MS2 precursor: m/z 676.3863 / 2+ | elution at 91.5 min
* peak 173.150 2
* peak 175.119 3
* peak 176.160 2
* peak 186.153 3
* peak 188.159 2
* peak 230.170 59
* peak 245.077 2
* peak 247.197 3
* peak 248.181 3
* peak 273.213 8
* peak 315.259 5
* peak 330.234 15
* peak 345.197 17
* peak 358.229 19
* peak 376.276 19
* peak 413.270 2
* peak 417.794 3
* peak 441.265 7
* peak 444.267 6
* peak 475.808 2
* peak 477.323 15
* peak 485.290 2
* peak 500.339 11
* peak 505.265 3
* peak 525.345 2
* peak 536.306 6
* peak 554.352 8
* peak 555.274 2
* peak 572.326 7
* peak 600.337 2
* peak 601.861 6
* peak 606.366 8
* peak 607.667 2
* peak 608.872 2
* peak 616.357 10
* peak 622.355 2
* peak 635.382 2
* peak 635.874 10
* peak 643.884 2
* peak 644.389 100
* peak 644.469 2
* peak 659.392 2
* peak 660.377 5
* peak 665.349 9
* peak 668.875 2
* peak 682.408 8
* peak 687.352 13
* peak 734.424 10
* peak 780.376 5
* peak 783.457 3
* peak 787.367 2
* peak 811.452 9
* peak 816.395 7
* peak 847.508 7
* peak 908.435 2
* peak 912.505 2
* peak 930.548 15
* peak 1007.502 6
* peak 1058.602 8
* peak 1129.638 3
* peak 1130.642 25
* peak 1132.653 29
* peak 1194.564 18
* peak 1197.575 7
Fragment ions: 376.276 y1 +K[+229.1629], 477.323 y2 +T, 606.366 y3 +E, 734.424 y4 +Q, 847.508 y5 +I, 358.229 b1 +[+229.1629]-Q, 505.265 b2 +M[+15.9949], 930.548 y6-CH4SO, 441.265 b2-CH4SO, 554.352 b3-CH4SO, 600.337 b3-H2O, 682.408 b4-CH4SO, 811.452 b5-CH4SO, 330.234 a1, 644.389 precursor-CH4SO^2, 230.170 cleaved tag
Candidates, best first:
* [+229.1629]-QM[+15.9949]IQETK[+229.1629] [0.99]
PTMs: a TMT 6/10/11-plex tag on the N-terminus, oxidation on M2 and a TMT 6/10/11-plex tag on K7; Chemical formula: C52[13C]8H104N12[15N]2O18S; Monoisotopic mass: 1350.7583 Da; Precursor error: -0.2 ppm; Share of listed intensity explained: 52%; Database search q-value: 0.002; Protein match: Laminin subunit alpha-5 (LAMA5, O15230); Protein's organism: Homo sapiens; Measured neutral mass: 1350.758 Da; Order taken from the database: none
Probably mixed in: [+229.1629]-DVQDEC[+57.0215]K[+229.1629] [z=2] - 444.267 b2, 536.306 y2, 572.326 b3, 665.349 y3, 687.352 b4, 780.376 y4, 816.395 b5, 908.435 y5, 1007.502 y6

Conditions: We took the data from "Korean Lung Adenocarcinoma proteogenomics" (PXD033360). Sample from Homo sapiens. The sample: material: lung tissue; clinical group: never-smoker lung adenocarcinoma without EGFR or ALK alteration; extract: tryptic peptides, high-pH reversed-phase fraction, global proteome; fraction: 9. Protease for the digest: trypsin. Instrument used: Q Exactive. Fragmentation used: HCD.